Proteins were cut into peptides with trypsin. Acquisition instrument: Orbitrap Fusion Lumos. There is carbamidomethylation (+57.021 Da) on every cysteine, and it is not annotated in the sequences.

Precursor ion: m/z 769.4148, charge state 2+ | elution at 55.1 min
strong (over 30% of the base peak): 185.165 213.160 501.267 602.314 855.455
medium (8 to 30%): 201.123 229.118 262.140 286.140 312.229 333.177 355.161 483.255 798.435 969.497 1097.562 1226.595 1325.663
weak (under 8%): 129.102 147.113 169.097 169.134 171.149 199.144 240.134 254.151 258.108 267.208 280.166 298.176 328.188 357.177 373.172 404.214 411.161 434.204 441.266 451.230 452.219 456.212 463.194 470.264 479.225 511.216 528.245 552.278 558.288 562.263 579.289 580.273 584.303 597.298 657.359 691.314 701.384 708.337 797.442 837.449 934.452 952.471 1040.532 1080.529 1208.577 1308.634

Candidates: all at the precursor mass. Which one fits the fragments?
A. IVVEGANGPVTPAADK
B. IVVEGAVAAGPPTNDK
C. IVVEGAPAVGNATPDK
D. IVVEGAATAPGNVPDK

Choice A (IVVEGANGPVTPAADK).

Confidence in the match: 99%
Explained peaks:
y1-H2O 129.102
y1 147.113
internal-PA 169.097
internal-VV-CO 171.149
a2 185.165
internal-VV 199.144
internal-VT 201.123
b2 213.160
internal-VE 229.118
internal-PAA 240.134
internal-GPV 254.151
internal-EGA 258.108
y2 262.140
internal-PVT-H2O 280.166
internal-VEG 286.140
internal-PVT 298.176
b3 312.229
internal-VVE 328.188
y3 333.177
internal-PAAD 355.161
internal-VEGA 357.177
y4 404.214
b4 441.266
y5-H2O 483.255
y5 501.267
y6-H2O 584.303
y6 602.314
y7 701.384
y8 798.435
b9 837.449
y9 855.455
y10-NH3 952.471
y10 969.497
y11 1040.532
y12-NH3 1080.529
y12 1097.562
y13 1226.595
y14-NH3 1308.634
y14 1325.663